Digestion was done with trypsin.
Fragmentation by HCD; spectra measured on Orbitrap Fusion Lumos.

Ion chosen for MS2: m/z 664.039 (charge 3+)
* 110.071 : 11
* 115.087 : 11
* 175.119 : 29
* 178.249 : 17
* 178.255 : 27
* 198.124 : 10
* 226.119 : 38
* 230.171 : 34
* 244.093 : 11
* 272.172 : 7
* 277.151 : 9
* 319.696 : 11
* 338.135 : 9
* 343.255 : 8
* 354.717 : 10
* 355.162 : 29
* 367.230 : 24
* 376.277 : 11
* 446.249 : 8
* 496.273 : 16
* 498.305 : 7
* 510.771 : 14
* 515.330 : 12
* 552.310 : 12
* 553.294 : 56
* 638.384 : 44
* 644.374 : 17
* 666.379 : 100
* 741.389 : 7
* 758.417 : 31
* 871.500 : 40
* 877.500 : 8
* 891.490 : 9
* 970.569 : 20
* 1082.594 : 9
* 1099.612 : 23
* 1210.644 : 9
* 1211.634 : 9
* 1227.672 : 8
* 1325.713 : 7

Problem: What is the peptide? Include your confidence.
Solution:
  [+229.1629]-HQ[+0.9840]GLPQEVLNENLLR [near certain]

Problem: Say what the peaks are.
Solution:
175.119: y1
515.330: y4
644.374: y5
758.417: y6
871.500: y7
970.569: y8
1099.612: y9
1227.672: y10
367.230: b1
496.273: b2
553.294: b3
277.151: b3^2+
666.379: b4
891.490: b6
446.249: b6^2+
510.771: b7^2+
498.305: y4-NH3
741.389: y6-NH3
1082.594: y9-NH3
1210.644: y10-NH3
638.384: a4
198.124: internal PQ-CO
226.119: internal PQ
244.093: internal NE
355.162: internal PQE
110.071: Imm-H
230.171: cleaved tag

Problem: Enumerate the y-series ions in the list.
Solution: y1, y4, y5, y6, y7, y8, y9 and y10.

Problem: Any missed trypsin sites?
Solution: There are none.